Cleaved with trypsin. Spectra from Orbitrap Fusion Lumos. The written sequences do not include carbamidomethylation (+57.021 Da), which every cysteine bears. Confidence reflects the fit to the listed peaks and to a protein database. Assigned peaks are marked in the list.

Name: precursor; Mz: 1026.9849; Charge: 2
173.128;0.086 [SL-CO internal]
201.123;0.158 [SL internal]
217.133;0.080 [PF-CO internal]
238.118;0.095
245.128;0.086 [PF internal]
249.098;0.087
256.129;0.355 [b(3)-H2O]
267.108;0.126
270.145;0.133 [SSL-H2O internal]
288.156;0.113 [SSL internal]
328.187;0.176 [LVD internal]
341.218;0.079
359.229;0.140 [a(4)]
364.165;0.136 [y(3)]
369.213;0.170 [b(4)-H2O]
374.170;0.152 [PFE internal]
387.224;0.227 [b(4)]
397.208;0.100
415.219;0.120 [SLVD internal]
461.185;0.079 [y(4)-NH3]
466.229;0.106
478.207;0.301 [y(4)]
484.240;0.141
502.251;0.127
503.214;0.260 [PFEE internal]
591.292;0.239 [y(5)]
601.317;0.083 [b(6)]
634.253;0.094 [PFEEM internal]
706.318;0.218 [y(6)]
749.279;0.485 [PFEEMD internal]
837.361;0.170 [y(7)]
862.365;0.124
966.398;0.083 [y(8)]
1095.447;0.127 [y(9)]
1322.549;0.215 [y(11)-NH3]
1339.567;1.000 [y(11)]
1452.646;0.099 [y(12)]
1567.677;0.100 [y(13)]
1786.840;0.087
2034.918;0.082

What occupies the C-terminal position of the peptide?
Residue: lysine (K).

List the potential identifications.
{"VSSLVDIPFEEMDINGCK": "high, 99%"}

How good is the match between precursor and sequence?
The theoretical value, m/z 1026.9845, yields a relative error of +0.4 ppm.

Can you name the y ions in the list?
y3, y4, y5, y6, y7, y8, y9, y11, y12 and y13.